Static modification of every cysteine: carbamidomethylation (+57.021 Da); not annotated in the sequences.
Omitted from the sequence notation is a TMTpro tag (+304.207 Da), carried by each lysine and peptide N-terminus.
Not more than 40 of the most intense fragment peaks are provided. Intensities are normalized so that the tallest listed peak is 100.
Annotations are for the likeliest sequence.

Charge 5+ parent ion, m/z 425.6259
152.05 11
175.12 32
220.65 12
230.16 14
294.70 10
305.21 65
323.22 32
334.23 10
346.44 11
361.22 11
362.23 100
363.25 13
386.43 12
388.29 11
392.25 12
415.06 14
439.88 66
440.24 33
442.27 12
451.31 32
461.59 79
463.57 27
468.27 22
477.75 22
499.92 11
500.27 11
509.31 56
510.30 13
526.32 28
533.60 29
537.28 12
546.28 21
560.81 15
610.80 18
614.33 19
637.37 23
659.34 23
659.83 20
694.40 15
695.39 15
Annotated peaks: 294.70 [y_2(2+)] | 305.21 [intact tag] | 334.23 [a_1] | 362.23 [b_1] | 439.88 [y_8(3+)] | 451.31 [y_1] | 463.57 [y_9(3+)] | 477.75 [y_5(2+)] | 509.31 [b_2] | 537.28 [y_6-H2O(2+)] | 546.28 [y_6(2+)] | 610.80 [y_7(2+)] | 637.37 [b_3] | 659.34 [y_8(2+)]
Best candidate: GFQVAPEHHNDHK
Probability correct: 0.99
PTMs: only the fixed ones | Mass error: -10.6 ppm | Explained intensity: 49% | Bonds covered: 10 of 12 | Taxon: Homo sapiens | Measured neutral mass: 2123.093 Da | Order not fixed by the main ion series: H9-D11

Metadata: Species listed for the study: Homo sapiens and Bos taurus. Sample details: strain: Expi293; material: cell line tryptic peptides; treatment: Tris quench. Enzyme used for proteolysis: trypsin. MS/MS on Orbitrap Ascend, fragmentation by HCD.